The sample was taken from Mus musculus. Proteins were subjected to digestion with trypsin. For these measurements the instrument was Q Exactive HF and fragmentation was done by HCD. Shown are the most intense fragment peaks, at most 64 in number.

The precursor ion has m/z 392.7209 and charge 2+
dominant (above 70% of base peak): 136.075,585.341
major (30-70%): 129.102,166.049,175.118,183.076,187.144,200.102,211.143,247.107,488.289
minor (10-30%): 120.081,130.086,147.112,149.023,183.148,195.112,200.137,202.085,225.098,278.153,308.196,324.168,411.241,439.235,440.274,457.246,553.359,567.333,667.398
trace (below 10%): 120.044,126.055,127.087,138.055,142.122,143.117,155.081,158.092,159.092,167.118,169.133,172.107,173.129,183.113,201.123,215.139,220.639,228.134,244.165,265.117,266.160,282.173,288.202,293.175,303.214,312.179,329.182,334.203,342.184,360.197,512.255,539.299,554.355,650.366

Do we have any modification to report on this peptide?
No reportable modification.

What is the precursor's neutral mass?
The neutral mass is 783.427 Da, from (m/z − 1.00728) × 2.

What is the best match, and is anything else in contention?
AQPPLMK - probable

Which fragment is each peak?
mz,ion
129.102,y1-H2O
130.086,y1-NH3
147.112,y1
172.107,a2
183.076,b2-NH3
200.102,b2
278.153,y2
293.175,y5++
308.196,internal PPL
342.184,internal PLM
439.235,internal PPLM
488.289,y4
585.341,y5

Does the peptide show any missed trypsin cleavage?
No site was missed.